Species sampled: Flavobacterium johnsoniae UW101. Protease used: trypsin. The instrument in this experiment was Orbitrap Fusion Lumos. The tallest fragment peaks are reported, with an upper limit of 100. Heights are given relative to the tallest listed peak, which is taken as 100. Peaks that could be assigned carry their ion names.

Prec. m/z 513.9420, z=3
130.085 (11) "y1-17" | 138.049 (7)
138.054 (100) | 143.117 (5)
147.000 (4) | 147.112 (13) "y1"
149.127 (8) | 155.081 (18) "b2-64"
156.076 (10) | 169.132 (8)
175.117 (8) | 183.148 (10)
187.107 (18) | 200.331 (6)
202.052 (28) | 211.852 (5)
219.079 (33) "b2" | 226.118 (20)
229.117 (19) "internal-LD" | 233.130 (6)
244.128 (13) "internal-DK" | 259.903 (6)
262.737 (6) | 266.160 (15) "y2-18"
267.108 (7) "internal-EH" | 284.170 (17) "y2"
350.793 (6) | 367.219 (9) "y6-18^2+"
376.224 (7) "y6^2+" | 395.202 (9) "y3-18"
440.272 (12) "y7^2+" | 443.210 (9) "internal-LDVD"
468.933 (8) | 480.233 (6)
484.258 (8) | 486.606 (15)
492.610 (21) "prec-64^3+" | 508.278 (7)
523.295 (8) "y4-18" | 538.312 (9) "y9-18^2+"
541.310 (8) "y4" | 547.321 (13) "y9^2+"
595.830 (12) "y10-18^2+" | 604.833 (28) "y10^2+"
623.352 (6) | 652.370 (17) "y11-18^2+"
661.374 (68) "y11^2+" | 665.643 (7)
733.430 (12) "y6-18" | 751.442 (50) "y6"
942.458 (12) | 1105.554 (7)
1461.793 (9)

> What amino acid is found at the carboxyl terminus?
It is lysine (K).

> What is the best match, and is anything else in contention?
AM(ox)LDVDKPIKEHK (high, 99%)